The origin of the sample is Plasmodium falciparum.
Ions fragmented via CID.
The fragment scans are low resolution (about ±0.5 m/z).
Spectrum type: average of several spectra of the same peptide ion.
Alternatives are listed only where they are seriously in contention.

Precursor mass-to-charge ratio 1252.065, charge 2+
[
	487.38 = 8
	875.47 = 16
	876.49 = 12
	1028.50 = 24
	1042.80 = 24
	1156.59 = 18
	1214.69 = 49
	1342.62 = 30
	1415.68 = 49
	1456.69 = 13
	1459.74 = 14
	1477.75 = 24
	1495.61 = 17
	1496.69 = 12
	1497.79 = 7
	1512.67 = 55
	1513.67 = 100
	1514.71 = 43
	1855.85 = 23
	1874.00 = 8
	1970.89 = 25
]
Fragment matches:
mz,ion
487.38,y(4)
1512.67,y(13)
1156.59,y(10)-H3PO4
1495.61,y(13)-NH3
1513.67,y(14)-H3PO4
1970.89,y(18)-H3PO4
875.47,b(8)-NH3
1459.74,b(14)-NH3
1042.80,y(19)-H3PO4++ or y(9)-H3PO4
1496.69,y(13)-NH3 iso1
1514.71,y(14)-H3PO4 iso1
Peptide call: SYALVDNEVGNSNIS(ph)DEENIIK
Est. probability: 70%
Next best: SYALVDNEVGNS(ph)NISDEENIIK, 20%